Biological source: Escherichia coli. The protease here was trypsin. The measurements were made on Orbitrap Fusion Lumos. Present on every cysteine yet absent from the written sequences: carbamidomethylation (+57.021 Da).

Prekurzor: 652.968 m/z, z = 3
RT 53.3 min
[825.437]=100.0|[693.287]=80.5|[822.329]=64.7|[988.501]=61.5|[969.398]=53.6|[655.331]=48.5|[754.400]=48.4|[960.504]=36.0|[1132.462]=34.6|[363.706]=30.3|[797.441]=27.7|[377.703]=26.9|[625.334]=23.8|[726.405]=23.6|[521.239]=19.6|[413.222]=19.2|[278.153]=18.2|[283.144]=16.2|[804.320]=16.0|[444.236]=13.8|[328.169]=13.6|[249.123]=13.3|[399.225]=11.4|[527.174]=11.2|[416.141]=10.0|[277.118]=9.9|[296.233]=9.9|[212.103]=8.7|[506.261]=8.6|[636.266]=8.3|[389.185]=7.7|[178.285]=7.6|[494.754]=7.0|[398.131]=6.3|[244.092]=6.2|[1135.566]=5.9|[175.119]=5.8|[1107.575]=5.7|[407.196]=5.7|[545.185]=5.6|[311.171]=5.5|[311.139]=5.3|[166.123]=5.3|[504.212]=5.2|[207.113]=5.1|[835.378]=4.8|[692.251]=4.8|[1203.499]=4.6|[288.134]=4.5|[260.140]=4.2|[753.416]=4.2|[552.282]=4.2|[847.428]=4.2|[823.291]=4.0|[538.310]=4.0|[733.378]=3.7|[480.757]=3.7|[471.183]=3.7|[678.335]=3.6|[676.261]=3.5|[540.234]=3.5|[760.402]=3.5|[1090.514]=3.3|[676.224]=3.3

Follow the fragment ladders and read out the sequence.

The precursor m/z of 652.968 at charge 3+ translates to a neutral mass of 1955.882 Da.

Start at 19.018 (water plus a proton) and follow the y series from the C-terminus:
y2 278.153: +259.135 = a gap that may be K + M (this step gives no order)
y3 407.196: +129.043 = E
y4 521.239: +114.043 = N
y5 636.266: +115.027 = D
y6 693.287: +57.021 = G
y7 822.329: +129.042 = E
y8 969.398: +147.069 = F
y9 1132.462: +163.064 = Y
y10 1203.499: +71.037 = A
Mass difference, last y ion to MH+: 753.39 = a gap (residues unknown)

Starting from a proton (1.007), the b series reads from the N-terminus:
b2 288.134: +287.127 = a gap that may be M + R, or T + W (this step gives no order)
b3 444.236: +156.102 = R
b5 655.331: +211.095 = a gap that may be N + P (this step gives no order)
b6 754.400: +99.069 = V
b7 825.437: +71.037 = A
b8 988.501: +163.064 = Y
b9 1135.566: +147.065 = F

From these steps alone: {287.127}R{211.095}VAYFEGDNE{259.135}.

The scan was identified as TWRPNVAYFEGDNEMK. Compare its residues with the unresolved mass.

287.127 = TW (calculated 287.127)
211.095 = PN (calculated 211.096)
259.135 = MK (calculated 259.135)
Peptide mass: 1955.884 Da (calculated).

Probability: 99%
Peak labels: 212.103 is internal-PN, 244.092 is internal-NE, 249.123 is internal-FE-CO, 260.140 is a2, 277.118 is internal-FE, 278.153 is y2, 283.144 is internal-YF-CO, 288.134 is b2, 311.139 is internal-YF, 311.171 is internal-PNV, 328.169 is b5²⁺, 377.703 is b6²⁺, 389.185 is y3-H2O, 407.196 is y3, 413.222 is b7²⁺, 416.141 is internal-EGDN, 444.236 is b3, 494.754 is b8²⁺, 504.212 is y4-NH3, 521.239 is y4, 636.266 is y5, 655.331 is b5, 676.261 is y6-NH3, 693.287 is y6, 726.405 is a6, 754.400 is b6, 797.441 is a7, 804.320 is y7-H2O, 822.329 is y7, 825.437 is b7, 835.378 is y14²⁺, 960.504 is a8, 969.398 is y8, 988.501 is b8, 1107.575 is a9, 1132.462 is y9, 1135.566 is b9, 1203.499 is y10